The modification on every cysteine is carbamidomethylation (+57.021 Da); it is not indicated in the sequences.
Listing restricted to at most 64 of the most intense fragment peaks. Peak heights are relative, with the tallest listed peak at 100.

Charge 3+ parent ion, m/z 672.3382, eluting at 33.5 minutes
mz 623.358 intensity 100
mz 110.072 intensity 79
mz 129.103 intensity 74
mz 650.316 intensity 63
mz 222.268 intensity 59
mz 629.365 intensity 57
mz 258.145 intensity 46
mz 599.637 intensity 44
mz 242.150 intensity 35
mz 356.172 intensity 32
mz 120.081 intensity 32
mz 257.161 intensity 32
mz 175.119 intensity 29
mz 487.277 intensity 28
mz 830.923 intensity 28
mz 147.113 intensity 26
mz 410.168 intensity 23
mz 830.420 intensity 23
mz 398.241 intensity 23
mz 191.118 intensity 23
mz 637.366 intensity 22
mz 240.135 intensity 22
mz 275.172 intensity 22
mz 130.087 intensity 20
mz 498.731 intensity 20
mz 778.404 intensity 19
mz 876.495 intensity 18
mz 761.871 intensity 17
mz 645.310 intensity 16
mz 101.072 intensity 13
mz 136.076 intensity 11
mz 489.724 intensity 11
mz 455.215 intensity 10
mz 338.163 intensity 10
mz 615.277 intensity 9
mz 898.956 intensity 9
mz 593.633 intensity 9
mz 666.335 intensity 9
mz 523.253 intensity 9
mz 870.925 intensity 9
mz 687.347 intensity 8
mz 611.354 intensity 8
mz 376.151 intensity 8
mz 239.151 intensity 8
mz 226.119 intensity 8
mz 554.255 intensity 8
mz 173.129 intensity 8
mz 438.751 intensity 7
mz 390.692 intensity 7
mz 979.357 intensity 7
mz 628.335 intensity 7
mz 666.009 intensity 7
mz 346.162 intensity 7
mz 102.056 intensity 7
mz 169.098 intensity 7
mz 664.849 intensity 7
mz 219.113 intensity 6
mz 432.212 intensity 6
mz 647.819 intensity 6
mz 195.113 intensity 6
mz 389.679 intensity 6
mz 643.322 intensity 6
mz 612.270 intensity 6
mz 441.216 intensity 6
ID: AFHSSLHESIQKPYN(+0.98)QK - very high, 99%
Modified residues: deamidation on N15; Formula: C90H135N25O28; Mass error: +1.0 ppm; Bond coverage: 10 of 16; Organism: Homo sapiens; Measured neutral mass: 2013.993 Da; Residues the ladder does not order: A1-F2, S4-L6, I10-Q11, P13-N15
Assignments:
H immonium	110.072
y1-H2O	129.103
y5	650.316
y2-NH3	258.145
y15^3	599.637
b3	356.172
F immonium	120.081
y2-H2O	257.161
y14^2+i	830.923
y1	147.113
y14^2	830.420
a2	191.118
y2	275.172
y1-NH3	130.087
b9^2	498.731
y6	778.404
Q immonium	101.072
Y immonium	136.076
b9-H2O^2	489.724
b8^2	455.215
b3-H2O	338.163
y15^2	898.956
prec-H2O^3	666.335
b15^2	870.925
internal PYN(+0.98)	376.151
b7^2	390.692
E immonium	102.056
b2	219.113
b6	643.322

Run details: The sample was prepared from Homo sapiens. Experimental condition: material: bladder tissue; method: LC-MS/MS, Q Exactive HF. Digest: trypsin. For these spectra the fragmentation method was HCD.